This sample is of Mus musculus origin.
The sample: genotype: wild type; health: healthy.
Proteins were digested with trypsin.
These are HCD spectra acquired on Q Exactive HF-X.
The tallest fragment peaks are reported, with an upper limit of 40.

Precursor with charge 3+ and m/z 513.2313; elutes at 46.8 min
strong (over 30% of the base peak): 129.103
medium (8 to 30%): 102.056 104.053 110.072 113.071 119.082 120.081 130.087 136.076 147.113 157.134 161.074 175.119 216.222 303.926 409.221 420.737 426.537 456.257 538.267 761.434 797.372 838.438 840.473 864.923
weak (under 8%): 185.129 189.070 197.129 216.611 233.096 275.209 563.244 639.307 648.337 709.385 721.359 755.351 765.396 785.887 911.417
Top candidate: MEHLKDDMEAYR (very likely, 90%)
Mods: none
Error: +1.3 ppm
Explained intensity: 28%
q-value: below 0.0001
Protein: TBC1 domain family member 2A (Tbc1d2, B1AVH7)
Taxon: Mus musculus
Observed mass: 1536.672 Da
Residues whose order the peaks leave open: M1-E2, H3-M8, A10-Y11
Explained peaks: 102.056: imm. E | 104.053: imm. M | 110.072: imm. H | 136.076: imm. Y | 175.119: y1+ | 233.096: a2+ | 409.221: y3+ | 426.537: y10+++ | 538.267: y4+ | 639.307: y10++